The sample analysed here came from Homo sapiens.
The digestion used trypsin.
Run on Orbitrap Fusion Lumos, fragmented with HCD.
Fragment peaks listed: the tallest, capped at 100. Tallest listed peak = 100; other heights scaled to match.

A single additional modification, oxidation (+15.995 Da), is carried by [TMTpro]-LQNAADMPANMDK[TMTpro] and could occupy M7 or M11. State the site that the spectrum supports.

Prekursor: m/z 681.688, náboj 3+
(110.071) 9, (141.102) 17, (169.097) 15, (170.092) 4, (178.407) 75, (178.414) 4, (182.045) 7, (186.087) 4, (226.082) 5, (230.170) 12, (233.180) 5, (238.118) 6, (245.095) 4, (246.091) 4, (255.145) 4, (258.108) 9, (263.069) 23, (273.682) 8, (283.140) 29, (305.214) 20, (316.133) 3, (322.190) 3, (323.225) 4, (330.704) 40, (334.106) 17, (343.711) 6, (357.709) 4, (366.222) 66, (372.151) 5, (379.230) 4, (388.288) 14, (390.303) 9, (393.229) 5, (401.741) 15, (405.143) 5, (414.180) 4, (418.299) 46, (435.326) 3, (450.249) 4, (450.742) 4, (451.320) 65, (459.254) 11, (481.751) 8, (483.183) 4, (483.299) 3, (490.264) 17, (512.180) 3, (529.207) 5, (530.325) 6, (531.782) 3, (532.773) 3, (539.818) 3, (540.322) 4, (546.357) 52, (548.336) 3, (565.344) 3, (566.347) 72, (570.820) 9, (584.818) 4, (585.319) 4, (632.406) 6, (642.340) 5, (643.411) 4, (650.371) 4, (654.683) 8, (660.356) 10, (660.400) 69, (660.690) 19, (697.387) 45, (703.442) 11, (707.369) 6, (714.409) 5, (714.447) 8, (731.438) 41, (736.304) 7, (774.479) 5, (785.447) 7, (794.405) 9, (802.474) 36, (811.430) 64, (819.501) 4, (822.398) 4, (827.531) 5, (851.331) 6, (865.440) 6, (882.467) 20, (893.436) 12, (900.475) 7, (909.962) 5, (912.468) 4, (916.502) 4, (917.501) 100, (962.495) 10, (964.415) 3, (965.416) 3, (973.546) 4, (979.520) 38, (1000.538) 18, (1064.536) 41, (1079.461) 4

The site of modification is M7; the peptide is [TMTpro]-LQNAADM[Oxidation]PANMDK[TMTpro]. Ion(s) y3 at 697.387, y4 at 811.430 and b7 at 1064.536: match for M7, no match for M11.

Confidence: very strong
Peak identities: y1 451.320, y2 566.347, y3 697.387, y4 811.430, y5 882.467, y6 979.520, y6(2+) 490.264, b1 418.299, b2 546.357, b3 660.400, b4 731.438, b5 802.474, b6 917.501, b7 1064.536, y2-H2O 548.336, y4-NH3 794.405, y5-NH3 865.440, y6-NH3 962.495, y6-NH3(2+) 481.751, b4-NH3 714.409, b5-NH3 785.447, b6-NH3 900.475, b7-CH4SO 1000.538, a1 390.303, a3 632.406, a4 703.442, a5 774.479, parent-CH4SO(3+) 660.356, internal PA-CO 141.102, internal PA 169.097, internal NA 186.087, internal M[Oxidation]P 245.095, internal NM 246.091, internal AAD 258.108, internal DM[Oxidation] 263.069, internal PAN 283.140, internal M[Oxidation]PA 316.133, internal ADM[Oxidation] 334.106, internal NAAD 372.151, internal AADM[Oxidation] 405.143, internal PANM 414.180, internal PANMD 529.207, cleaved tag 305.214, parent-CH4SO(3+) M+1 660.690